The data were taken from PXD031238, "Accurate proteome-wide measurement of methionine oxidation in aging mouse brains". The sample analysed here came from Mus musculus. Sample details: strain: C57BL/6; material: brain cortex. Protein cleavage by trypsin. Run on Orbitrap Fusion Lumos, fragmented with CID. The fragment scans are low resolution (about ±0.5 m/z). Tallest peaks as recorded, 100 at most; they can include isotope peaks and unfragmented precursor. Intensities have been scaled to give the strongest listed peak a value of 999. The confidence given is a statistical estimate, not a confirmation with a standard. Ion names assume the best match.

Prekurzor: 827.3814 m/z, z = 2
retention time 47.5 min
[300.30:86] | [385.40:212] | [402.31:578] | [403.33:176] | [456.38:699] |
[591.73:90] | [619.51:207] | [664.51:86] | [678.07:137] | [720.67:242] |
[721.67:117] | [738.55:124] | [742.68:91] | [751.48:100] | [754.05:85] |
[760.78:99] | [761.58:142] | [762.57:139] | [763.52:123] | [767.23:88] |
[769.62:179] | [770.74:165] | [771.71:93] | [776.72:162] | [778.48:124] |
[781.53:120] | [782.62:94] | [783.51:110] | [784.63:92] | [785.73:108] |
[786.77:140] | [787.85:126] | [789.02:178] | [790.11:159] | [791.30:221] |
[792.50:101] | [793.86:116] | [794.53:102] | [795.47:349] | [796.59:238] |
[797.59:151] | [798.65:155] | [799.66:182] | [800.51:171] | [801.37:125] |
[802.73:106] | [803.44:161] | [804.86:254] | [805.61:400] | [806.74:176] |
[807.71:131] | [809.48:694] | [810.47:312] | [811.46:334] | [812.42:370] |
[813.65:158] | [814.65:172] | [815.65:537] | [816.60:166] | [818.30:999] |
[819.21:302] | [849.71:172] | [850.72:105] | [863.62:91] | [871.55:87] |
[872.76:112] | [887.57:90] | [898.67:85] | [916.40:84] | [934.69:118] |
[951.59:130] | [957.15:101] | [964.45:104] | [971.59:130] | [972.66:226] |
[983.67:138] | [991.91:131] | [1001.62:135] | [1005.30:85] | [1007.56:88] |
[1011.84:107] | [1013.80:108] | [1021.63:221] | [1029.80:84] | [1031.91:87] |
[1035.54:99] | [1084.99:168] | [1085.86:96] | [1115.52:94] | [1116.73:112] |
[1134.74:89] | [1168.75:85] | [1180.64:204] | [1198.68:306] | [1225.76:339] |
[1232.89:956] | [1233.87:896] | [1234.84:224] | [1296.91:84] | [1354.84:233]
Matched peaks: 300.30 b(2), 456.38 y(4), 619.51 y(5), 720.67 y(6), 721.67 y(6)+i, 805.61 b(7), 806.74 b(7)+i, 818.30 p-H2O(2+), 849.71 y(7), 850.72 y(7)+i, 934.69 b(8), 1021.63 y(9), 1035.54 b(9), 1168.75 y(10), 1180.64 b(10)-H2O, 1198.68 b(10), 1225.76 y(11), 1354.84 y(12)
Sequences that fit:
- LWEGM[Oxidation]GDETYPLAR - 0.99
Mods: oxidation on M5
Chemical formula: C73H108N18O24S
Theoretical neutral mass: 1652.7505 Da
Mass error: -1.3 ppm
Explained intensity: 25%
Bond coverage: 8 of 13
From protein: Diacylglycerol kinase epsilon (Dgke, Q9R1C6)
Residues the ladder does not order: L1-W2, G6-D7, P11-R14